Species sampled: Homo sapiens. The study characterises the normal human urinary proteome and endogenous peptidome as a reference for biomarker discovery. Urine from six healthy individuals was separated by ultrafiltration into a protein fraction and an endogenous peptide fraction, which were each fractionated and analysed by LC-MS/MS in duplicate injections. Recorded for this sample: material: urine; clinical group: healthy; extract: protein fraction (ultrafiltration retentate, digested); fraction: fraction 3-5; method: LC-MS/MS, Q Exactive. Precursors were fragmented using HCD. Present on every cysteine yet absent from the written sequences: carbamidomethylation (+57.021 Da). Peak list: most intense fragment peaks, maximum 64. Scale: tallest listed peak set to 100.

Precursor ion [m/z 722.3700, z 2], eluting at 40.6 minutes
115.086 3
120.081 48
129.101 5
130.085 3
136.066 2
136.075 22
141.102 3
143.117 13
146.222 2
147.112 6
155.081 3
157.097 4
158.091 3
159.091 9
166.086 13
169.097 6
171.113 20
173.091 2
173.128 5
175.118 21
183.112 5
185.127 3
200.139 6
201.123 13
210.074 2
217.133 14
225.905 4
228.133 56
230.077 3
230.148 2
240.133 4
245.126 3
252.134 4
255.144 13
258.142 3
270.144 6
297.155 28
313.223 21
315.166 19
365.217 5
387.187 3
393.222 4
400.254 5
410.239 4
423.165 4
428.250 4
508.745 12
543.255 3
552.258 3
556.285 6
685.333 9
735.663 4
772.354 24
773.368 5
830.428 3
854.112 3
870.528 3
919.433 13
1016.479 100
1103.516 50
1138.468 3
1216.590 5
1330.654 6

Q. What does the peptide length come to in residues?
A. The peptide has 13 residues.

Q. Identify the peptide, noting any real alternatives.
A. IGGLSPFSEYAFR (very strong)

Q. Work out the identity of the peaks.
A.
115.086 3 unknown
120.081 48 immonium F
129.101 5 unknown
130.085 3 unknown
136.066 2 unknown
136.075 22 immonium Y
141.102 3 unknown
143.117 13 a2
146.222 2 unknown
147.112 6 unknown
155.081 3 unknown
157.097 4 unknown
158.091 3 y1-NH3
159.091 9 unknown
166.086 13 unknown
169.097 6 unknown
171.113 20 b2
173.091 2 unknown
173.128 5 int(LS-CO)
175.118 21 y1
183.112 5 int(LS-H2O)
185.127 3 unknown
200.139 6 a3
201.123 13 int(LS)
210.074 2 unknown
217.133 14 int(PF-CO)
225.905 4 unknown
228.133 56 b3
230.077 3 unknown
230.148 2 unknown
240.133 4 int(GLS-H2O)
245.126 3 int(PF)
252.134 4 unknown
255.144 13 unknown
258.142 3 int(GLS)
270.144 6 unknown
297.155 28 unknown
313.223 21 unknown
315.166 19 int(GGLS)
365.217 5 unknown
387.187 3 unknown
393.222 4 y3
400.254 5 a5
410.239 4 b5-H2O
423.165 4 unknown
428.250 4 b5
508.745 12 y8++
543.255 3 y9-H2O++
552.258 3 y9++
556.285 6 y4
685.333 9 y5
735.663 4 unknown
772.354 24 y6
773.368 5 unknown
830.428 3 unknown
854.112 3 unknown
870.528 3 unknown
919.433 13 y7
1016.479 100 y8
1103.516 50 y9
1138.468 3 unknown
1216.590 5 y10
1330.654 6 y12